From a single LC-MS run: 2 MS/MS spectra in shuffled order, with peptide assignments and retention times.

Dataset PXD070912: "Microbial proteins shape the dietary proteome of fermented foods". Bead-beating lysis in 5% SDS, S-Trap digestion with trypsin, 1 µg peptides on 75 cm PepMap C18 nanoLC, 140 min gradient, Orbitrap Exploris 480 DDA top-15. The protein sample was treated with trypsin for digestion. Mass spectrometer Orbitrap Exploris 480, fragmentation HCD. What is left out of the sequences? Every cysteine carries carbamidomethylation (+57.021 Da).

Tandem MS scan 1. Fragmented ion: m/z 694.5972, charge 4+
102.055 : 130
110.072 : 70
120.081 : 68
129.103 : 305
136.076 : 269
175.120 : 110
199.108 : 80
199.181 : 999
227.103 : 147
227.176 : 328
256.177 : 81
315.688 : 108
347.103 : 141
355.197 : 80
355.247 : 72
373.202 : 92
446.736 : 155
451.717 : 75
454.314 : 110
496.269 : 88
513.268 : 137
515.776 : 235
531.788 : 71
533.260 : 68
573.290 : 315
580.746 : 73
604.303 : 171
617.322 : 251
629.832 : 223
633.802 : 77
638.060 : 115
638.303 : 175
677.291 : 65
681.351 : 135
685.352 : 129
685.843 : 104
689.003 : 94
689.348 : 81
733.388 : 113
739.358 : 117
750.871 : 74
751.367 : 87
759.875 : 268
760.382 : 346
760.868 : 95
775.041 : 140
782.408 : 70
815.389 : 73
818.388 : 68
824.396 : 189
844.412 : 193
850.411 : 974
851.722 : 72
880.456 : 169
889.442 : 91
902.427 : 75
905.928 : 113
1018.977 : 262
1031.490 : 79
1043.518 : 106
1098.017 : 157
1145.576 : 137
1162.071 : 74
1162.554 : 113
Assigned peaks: 175.120 is y1 | 515.776 is y8^2 | 1145.576 is y9 | 573.290 is y9^2 | 629.832 is y10^2 | 759.875 is y12^2 | 824.396 is y13^2 | 905.928 is y14^2 | 1018.977 is y16^2 | 1098.017 is y18^2 | 775.041 is y19^3 | 850.411 is y21^3 | 638.060 is y21^4 | 227.176 is b2 | 750.871 is y12-H2O^2 | 751.367 is y12-NH3^2 | 815.389 is y13-H2O^2 | 199.181 is a2 | 199.108 is internal-TP | 227.103 is internal-PE | 355.197 is internal-PEK | 513.268 is internal-PEKGT | 102.055 is Imm-E | 110.072 is Imm-H | 136.076 is Imm-Y | 760.382 is y12^2 isotope
Top candidate: LLPEKGTPEYEEMIN(deam)NHEKAYLR (90%); LLPEKGTPEYEEMINN(deam)HEKAYLR (10%)
RT (min): 60.4

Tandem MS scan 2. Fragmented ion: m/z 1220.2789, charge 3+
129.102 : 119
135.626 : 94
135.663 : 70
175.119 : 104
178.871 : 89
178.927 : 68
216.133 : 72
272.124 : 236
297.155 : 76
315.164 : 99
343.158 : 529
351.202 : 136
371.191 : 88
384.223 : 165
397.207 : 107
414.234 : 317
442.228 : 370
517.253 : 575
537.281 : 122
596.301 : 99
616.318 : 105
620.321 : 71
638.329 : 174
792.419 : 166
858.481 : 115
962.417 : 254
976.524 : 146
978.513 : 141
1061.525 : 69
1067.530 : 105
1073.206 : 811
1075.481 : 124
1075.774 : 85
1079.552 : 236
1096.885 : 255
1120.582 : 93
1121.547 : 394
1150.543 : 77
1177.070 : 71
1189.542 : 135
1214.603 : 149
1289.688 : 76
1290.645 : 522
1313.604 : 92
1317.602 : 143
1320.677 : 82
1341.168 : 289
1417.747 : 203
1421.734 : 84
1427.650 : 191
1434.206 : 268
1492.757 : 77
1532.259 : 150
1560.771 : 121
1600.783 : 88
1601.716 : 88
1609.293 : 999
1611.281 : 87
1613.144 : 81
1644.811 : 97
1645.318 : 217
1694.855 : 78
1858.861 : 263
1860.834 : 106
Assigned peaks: 175.119 is y1 | 517.253 is y4 | 616.318 is y5 | 962.417 is y8 | 1189.542 is y10 | 1317.602 is y11 | 1858.861 is y16 | 1121.547 is y20^2 | 1290.645 is y23^2 | 1341.168 is y24^2 | 1434.206 is y25^2 | 1532.259 is y27^2 | 1560.771 is y28^2 | 1609.293 is y29^2 | 1644.811 is y30^2 | 272.124 is b3 | 371.191 is b4 | 442.228 is b5 | 596.301 is b7 | 792.419 is b9 | 978.513 is b10 | 1079.552 is b11 | 1289.688 is b13 | 1417.747 is b14 | 1177.070 is y21-NH3^2 | 1600.783 is y29-NH3^2 | 976.524 is b20-NH3^2 | 414.234 is a5 | 1214.603 is p-NH3^3 | 216.133 is internal-SK | 297.155 is internal-QPA | 343.158 is internal-N(deam)GVA | 351.202 is internal-PGPV | 384.223 is internal-PASK | 537.281 is internal-PGPVW | 638.329 is internal-PGPVWT | 1645.318 is y30^2 isotope
Top candidate: VN(deam)GVAPGPVWTPIQPASKPAEMIQNLGCEVPMNR (95%)
RT (min): 102.7